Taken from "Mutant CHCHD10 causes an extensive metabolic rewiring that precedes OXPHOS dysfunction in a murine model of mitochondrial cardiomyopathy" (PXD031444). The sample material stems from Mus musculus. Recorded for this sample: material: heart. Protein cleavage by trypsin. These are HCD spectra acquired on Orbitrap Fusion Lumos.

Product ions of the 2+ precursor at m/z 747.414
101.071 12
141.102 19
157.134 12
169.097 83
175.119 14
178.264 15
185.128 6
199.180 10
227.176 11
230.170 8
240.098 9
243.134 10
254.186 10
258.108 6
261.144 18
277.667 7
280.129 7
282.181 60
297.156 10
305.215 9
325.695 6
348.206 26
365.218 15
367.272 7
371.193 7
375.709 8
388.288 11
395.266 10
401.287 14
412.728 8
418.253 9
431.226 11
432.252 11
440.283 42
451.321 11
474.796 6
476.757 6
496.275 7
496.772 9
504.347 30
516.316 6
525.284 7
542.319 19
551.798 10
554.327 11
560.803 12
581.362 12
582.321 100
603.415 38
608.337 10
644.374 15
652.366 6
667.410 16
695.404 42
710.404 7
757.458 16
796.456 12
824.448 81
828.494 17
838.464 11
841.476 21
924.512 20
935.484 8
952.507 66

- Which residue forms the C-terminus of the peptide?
  E, glutamate.

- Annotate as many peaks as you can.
  y2+	261.14
y5+	542.32
b2+	582.32
b3+	695.40
b4+	824.45
b5+	952.51
y2-H2O+	243.13
y6-H2O+	652.37
b5-NH3+	935.48
a2+	554.33
a3+	667.41
a4+	796.46
a5+	924.51
internal-PAI	282.18
internal-QPA	297.16
internal-LEQ	371.19
internal-PAIL	395.27
imm(Q)	101.07
intact tag	305.22

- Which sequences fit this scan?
  [+304.2071]-NYLEQPAILE
Probability: 0.99
Close rivals: n/a

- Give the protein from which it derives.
  Isoform 2 of Sarcoplasmic/endoplasmic reticulum calcium ATPase 2 (Atp2a2, O55143-2), residues 989 to 998.

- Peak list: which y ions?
  y2 and y5.

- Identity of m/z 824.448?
  The identity of the m/z 824.448 peak is b4+: the first 4 residues (NYLE), charge 1+.

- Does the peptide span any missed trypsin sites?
  No.